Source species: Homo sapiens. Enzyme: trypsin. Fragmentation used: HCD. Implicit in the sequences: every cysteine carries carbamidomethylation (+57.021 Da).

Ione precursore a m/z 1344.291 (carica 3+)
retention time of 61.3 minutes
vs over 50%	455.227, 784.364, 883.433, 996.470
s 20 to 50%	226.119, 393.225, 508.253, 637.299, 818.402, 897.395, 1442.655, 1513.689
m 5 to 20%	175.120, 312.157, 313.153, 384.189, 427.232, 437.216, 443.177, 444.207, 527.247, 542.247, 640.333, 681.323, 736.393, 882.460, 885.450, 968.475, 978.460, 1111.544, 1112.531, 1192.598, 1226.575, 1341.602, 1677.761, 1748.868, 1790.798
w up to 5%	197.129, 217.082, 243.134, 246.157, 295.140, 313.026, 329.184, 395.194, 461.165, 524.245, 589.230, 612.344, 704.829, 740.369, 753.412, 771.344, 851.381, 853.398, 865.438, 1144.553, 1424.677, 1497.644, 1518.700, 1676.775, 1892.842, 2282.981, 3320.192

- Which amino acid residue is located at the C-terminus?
  R, arginine.

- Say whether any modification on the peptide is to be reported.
  None to report.

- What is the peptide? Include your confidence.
    PQSAAPETDVPVDTNLIEFDTNYATDDDIVFEDFAR: 99%

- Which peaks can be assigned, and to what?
  175.120 = y1, 197.129 = VP internal, 217.082 = TD internal, 226.119 = b2, 243.134 = IE internal, 246.157 = y2, 295.140 = b3-H2O, 312.157 = DVP internal, 313.153 = b3, 329.184 = TNL internal, 384.189 = b4, 393.225 = y3, 427.232 = a5, 437.216 = b5-H2O, 443.177 = PETD internal, 444.207 = DTNL internal, 455.227 = b5, 508.253 = y4, 527.247 = PVDTN internal, 542.247 = PETDV internal, 637.299 = y5, 640.333 = PVDTNL internal, 681.323 = b7, 784.364 = y6, 883.433 = y7, 897.395 = b9, 968.475 = a10, 978.460 = b10-H2O, 996.470 = b10, 1111.544 = y9, 1192.598 = b12, 1226.575 = y10, 1341.602 = y11, 1442.655 = y12, 1513.689 = y13, 1748.868 = b17, 1790.798 = y15, 2282.981 = y19